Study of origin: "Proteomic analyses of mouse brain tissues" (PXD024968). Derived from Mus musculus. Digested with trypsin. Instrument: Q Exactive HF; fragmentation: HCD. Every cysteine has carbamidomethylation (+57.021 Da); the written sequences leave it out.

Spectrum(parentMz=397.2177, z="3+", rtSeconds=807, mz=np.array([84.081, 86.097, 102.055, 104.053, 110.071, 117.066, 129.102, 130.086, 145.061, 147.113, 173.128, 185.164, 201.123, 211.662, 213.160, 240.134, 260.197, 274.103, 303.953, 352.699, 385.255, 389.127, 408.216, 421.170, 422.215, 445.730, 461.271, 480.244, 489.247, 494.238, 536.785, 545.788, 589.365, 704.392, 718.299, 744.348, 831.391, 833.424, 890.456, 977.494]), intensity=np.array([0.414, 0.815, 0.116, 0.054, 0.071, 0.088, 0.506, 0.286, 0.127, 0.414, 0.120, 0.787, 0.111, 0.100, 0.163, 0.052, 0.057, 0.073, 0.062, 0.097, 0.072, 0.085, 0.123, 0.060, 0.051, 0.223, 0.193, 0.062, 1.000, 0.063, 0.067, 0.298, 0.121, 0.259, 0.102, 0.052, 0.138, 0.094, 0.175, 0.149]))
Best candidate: VLSGEDKSNIK
Chance of being right: 99%
Competing matches: none found
Mass error: -3.1 ppm
Matched intensity: 88%
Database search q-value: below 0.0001
Stretches of unproven order: G4-E5, S8-N9
Fragment annotation: 84.081 (Imm-K-NH3); 86.097 (Imm-L/I); 102.055 (Imm-E); 117.066 (internal SG-CO); 129.102 (y1-H2O); 130.086 (y1-NH3); 145.061 (internal SG); 147.113 (y1); 173.128 (internal LS-CO); 185.164 (a2); 201.123 (internal LS); 213.160 (b2); 260.197 (y2); 274.103 (internal SGE); 352.699 (y6²⁺); 389.127 (internal SGED); 408.216 (y7-H2O²⁺); 445.730 (y8²⁺); 461.271 (y4); 480.244 (y9-H2O²⁺); 489.247 (y9²⁺); 536.785 (y10-H2O²⁺); 545.788 (y10²⁺); 589.365 (y5); 704.392 (y6); 890.456 (y8); 977.494 (y9)